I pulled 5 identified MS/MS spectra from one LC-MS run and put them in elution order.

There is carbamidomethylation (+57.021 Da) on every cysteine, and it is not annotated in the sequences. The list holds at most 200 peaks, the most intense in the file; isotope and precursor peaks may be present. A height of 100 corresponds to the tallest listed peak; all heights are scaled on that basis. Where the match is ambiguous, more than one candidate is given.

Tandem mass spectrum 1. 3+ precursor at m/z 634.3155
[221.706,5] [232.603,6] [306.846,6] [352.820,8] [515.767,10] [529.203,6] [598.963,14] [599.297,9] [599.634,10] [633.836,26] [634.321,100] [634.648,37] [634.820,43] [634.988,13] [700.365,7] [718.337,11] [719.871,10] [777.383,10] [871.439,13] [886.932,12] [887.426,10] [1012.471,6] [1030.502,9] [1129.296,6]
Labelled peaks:
718.337  y6
1030.502  y9 +PSK
515.767  y9++
886.932  y16++
700.365  b6
871.439  b8 +GN
634.321  precursor+++
887.426  y16++ isotope
Rank 1: KSQENLGNPSKNEDNVK (0.90)
Elemental formula: C77H129N25O31; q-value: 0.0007; Species: Homo sapiens; Precursor neutral mass: 1899.925 Da

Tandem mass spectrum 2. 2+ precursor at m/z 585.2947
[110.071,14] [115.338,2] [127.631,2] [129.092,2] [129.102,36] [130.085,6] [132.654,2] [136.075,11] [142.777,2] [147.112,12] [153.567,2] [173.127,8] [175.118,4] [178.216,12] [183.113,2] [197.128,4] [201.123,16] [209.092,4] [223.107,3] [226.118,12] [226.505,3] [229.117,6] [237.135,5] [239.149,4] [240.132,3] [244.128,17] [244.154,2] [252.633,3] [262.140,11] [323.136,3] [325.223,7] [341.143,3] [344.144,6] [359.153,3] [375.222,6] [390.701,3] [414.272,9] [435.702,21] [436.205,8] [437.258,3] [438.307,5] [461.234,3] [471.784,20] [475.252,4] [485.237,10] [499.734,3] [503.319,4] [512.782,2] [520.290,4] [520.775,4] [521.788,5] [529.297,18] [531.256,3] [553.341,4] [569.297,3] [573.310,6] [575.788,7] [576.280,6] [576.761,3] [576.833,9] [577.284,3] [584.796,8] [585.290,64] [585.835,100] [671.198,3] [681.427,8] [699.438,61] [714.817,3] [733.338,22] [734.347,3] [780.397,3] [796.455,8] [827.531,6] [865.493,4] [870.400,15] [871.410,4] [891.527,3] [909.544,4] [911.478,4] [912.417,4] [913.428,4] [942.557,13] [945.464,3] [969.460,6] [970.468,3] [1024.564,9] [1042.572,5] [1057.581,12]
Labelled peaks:
175.118  y1 +R
573.310  y6
733.338  y7 +C
870.400  y8 +H
435.702  y8++
969.460  y9 +V
485.237  y9++
201.123  b2 +TV
183.113  b2-H2O
173.127  a2
585.290  precursor++
110.071  Imm-H
436.205  y8++ isotope
734.347  y7 isotope
871.410  y8 isotope
970.468  y9 isotope
Rank 1: TVVHCLNGGGR (0.99)
Elemental formula: C47H80N18O15S; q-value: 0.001; Precursor neutral mass: 1168.575 Da
Further peaks fit a co-eluting peptide: IDDKPVKIDK [z=2] - y1 147.112, b2 229.117, y2 262.140, b3 344.144, y3 375.222, y4 503.319, y6 699.438, b7 796.455, y7 827.531, b8 909.544, y8 942.557, b9 1024.564, y9 1057.581

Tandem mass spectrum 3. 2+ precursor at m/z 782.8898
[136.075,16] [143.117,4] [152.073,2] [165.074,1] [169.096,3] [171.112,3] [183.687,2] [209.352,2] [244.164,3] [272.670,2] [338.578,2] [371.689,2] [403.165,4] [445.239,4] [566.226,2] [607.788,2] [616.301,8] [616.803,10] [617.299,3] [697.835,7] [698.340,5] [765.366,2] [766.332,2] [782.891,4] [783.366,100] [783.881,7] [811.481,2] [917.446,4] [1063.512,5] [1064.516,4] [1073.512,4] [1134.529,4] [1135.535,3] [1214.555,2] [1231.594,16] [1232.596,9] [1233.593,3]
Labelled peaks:
445.239  y4
1063.512  y9
1231.594  y11 +PA
616.301  y11++
697.835  y12++ +Y
171.112  b2 +AV
607.788  y11-NH3++
143.117  a2
782.891  precursor++
169.096  int PA
136.075  Imm-Y
616.803  y11++ isotope
617.299  y11++ 2nd isotope
698.340  y12++ isotope
1064.516  y9 isotope
1232.596  y11 isotope
1233.593  y11 2nd isotope
Rank 1: AVYPAFDKNNPSNK (0.90)
Elemental formula: C70H105N19O22; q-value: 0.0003; Species: Homo sapiens; Precursor neutral mass: 1563.765 Da

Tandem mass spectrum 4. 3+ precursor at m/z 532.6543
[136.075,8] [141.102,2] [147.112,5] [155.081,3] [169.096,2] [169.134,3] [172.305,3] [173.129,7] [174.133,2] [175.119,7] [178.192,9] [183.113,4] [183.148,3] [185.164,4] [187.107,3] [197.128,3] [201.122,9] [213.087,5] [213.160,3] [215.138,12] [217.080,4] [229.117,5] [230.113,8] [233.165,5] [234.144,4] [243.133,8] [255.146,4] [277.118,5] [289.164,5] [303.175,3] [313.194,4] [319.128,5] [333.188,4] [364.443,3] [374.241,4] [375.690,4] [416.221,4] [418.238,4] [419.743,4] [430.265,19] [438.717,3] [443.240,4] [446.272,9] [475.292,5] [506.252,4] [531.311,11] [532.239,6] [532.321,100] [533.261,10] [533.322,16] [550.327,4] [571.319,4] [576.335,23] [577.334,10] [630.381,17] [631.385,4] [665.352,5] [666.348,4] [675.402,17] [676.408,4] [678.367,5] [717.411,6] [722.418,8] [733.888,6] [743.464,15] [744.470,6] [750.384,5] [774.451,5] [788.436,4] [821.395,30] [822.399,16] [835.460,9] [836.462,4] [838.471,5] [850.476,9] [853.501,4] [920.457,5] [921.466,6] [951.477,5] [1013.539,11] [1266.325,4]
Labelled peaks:
147.112  y1 +K
234.144  y2 +S
430.265  y4 +PV
630.381  y6 +VT
743.464  y7 +I
443.240  b3 +WKQ
631.385  y6 isotope
744.470  y7 isotope
Rank 1: WKQPLTVIVTPVSK (0.90)
Elemental formula: C76H126N18O19; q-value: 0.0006; Species: Homo sapiens; Precursor neutral mass: 1594.941 Da

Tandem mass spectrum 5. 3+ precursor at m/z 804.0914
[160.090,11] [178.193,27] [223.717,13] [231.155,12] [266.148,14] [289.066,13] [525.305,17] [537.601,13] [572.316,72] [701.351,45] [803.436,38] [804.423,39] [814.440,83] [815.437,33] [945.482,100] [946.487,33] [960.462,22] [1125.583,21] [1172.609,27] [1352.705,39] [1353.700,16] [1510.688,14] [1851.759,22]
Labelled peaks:
572.316  y5
701.351  y6 +E
814.440  y7 +I
945.482  y8 +M
1172.609  y10 +NI
1125.583  b11
1352.705  b13 +IN
525.305  int PSLIN
815.437  y7 isotope
946.487  y8 isotope
1353.700  b13 isotope
Rank 1: [Gln->pyro-Glu]-QSLADTTKPSLINIMIEPQATR (0.90)
Elemental formula: C104H176N28O35S; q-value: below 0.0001; Species: Homo sapiens; Precursor neutral mass: 2409.252 Da

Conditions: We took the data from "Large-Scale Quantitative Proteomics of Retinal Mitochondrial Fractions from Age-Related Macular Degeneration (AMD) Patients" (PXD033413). Sampled organism(s): Homo sapiens. Sample conditions: material: retinal pigment epithelium, organelle-enriched fraction; clinical group: no AMD (Minnesota Grading System stage 1). The protein sample was treated with trypsin for digestion. Instrument used: Orbitrap Fusion Lumos.